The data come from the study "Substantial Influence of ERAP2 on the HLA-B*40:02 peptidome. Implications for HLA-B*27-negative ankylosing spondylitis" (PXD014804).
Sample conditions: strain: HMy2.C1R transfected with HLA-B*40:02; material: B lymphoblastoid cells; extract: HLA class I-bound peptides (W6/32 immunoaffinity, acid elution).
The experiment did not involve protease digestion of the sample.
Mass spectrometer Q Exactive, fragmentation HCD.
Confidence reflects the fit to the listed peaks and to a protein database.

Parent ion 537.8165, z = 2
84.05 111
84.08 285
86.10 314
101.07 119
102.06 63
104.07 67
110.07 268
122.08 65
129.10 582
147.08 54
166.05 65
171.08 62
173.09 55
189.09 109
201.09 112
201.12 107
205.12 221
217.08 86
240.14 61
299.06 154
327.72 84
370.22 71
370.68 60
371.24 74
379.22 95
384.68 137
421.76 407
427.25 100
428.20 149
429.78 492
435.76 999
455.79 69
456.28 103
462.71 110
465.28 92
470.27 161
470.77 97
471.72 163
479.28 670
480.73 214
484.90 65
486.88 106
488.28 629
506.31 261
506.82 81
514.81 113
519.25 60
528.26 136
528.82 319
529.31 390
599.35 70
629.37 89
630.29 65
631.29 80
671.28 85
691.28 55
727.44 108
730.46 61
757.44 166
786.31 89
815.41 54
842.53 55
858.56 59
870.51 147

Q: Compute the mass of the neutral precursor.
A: Neutral mass: 1073.618 Da; formula: (m/z − 1.00728) × 2.

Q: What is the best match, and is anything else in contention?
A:
- SEKRKQISV, almost certain, 99%

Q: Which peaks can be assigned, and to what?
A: 84.05 [immonium E-H2O], 84.08 [immonium K-NH3], 86.10 [immonium L/I], 101.07 [immonium Q], 102.06 [immonium E], 189.09 [a2], 201.12 [internal IS], 205.12 [y2], 217.08 [b2], 370.22 [b6-H2O++], 379.22 [b6++], 427.25 [b7-NH3++], 429.78 [y7++], 435.76 [b7++], 470.27 [b8-H2O++], 470.77 [b8-NH3++], 479.28 [b8++], 529.31 [precursor-NH3++], 629.37 [b5], 730.46 [y6], 757.44 [b6], 858.56 [y7], 870.51 [b7]